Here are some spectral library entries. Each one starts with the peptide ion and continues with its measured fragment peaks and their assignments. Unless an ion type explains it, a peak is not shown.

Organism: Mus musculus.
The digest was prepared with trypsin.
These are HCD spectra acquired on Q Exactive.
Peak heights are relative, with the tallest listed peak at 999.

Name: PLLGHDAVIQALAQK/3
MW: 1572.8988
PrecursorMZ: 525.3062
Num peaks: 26
110.071 444 immonium H
129.102 754 y1-H2O+
130.086 275 y1-NH3+
147.112 535 y1+
183.148 570 a2+
211.143 270 b2+
257.160 160 y2-H2O+
258.142 260 y2-NH3+
275.169 237 y2+
313.187 214 int IQA
317.170 999 b6++
346.207 352 y3+
352.688 699 b7++
402.227 137 b8++
423.197 175 int LGHD
459.294 245 y4+
530.328 525 y5+
633.337 178 b6+
641.360 359 y6-NH3+
658.387 432 y6+
676.376 244 a7+
704.369 431 b7+
771.473 322 y7+
775.446 249 a8+
803.437 765 b8+
916.519 228 b9+
P(correct): 0.99

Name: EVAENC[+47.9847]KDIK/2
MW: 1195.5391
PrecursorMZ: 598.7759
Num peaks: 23
84.045 188 immonium E-H2O
84.081 452 immonium K-NH3
86.097 85 immonium L/I
102.055 152 a1+
129.102 574 y1-H2O+
130.086 413 y1-NH3+
147.112 999 y1+
173.093 54 int AE-CO
201.087 190 int AE
201.123 603 a2+
229.117 151 b2+
242.186 47 y2-H2O+
260.197 545 y2+
375.223 471 y3+
394.140 53 int NC[+47.9847]K
395.125 59 int C[+47.9847]KD
484.723 53 y8++
503.320 153 y4+
509.164 65 int NC[+47.9847]KD
654.310 62 y5+
768.343 71 y6+
822.328 77 b7+
968.418 59 y8+
P(correct): 0.90

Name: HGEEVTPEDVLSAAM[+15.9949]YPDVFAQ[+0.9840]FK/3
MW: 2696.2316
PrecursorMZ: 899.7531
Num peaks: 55
195.087 63 b2+
213.086 89 int PD
219.079 109 int AM[+15.9949]
219.112 66 int FA
227.102 56 int PE
230.113 94 int SAA
294.180 219 y2+
312.154 129 int PDV
342.129 610 int PED
377.148 97 int SAAM[+15.9949]
405.213 76 y3-H2O+
423.226 65 y3+
441.196 96 int PEDV
443.174 78 int TPED
453.172 104 b4+
459.221 61 int PDVF
476.742 58 y8++
494.260 163 y4+
497.708 162 b9++
524.245 60 a5+
530.262 63 int PDVFA
547.241 246 b10++
552.240 329 b5+
603.783 102 b11++
625.294 62 a6+
635.276 304 b6-H2O+
638.294 160 b12-H2O++
641.327 262 y5+
647.301 74 b12++
653.286 986 b6+
659.301 136 int PDVFAQ[+0.9840]
673.814 129 b13-H2O++
740.399 178 y6+
855.422 74 y7+
879.384 122 b8+
952.476 999 y8+
976.400 63 b9-H2O+
994.408 889 b9+
1065.485 69 a10+
1075.462 82 b10-H2O+
1093.477 649 b10+
1115.540 442 y9+
1198.581 211 y10-CH4SO+
1206.560 216 b11+
1262.577 202 y10+
1269.613 141 y11-CH4SO+
1275.584 118 b12-H2O+
1293.588 75 b12+
1333.612 213 y11+
1340.648 63 y12-CH4SO+
1364.631 79 b13+
1404.648 85 y12+
1427.687 104 y13-CH4SO+
1435.660 88 b14+
1491.681 150 y13+
P(correct): 0.99